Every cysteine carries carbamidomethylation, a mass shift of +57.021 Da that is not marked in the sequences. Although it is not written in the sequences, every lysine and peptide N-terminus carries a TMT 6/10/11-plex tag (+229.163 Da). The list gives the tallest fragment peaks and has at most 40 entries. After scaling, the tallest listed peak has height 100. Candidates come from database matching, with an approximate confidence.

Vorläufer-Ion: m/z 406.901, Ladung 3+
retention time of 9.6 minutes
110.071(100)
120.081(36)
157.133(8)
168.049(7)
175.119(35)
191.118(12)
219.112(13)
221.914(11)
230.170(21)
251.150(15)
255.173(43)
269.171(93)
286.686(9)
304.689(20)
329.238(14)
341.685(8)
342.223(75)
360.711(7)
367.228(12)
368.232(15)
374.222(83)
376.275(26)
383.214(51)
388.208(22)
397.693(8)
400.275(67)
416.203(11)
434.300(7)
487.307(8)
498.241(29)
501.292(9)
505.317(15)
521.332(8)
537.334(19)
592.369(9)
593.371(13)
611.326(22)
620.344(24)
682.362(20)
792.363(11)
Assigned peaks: 175.12: y_1, 383.21: y_3, 498.24: y_4, 611.33: y_5, 682.36: y_6, 341.69: y_6 2+, 329.24: b_1, 400.28: b_2, 537.33: b_3, 269.17: b_3 2+, 304.69: b_4 2+, 110.07: immonium H, 230.17: cleaved tag
Likeliest peptide: VAHALDHAR, 99%
Calculated mass: 1217.6832 Da
Cleavages seen: 7 of 8
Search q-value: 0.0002
From protein: Dihydropteroate synthase (folP, A0ABX6NDA0)
Protein positions: 300-308
Protein's organism: Oceanidesulfovibrio marinus
Precursor neutral mass: 1217.681 Da
Order not shown by the fragments: H7-A8

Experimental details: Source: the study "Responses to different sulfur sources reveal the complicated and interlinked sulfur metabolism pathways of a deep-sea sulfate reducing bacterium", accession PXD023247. The sample originates from Oceanidesulfovibrio marinus. The sample: run type: fraction series; strain: CS1; material: cells. Digest: trypsin. Fragmentation by HCD; spectra measured on Q Exactive Plus.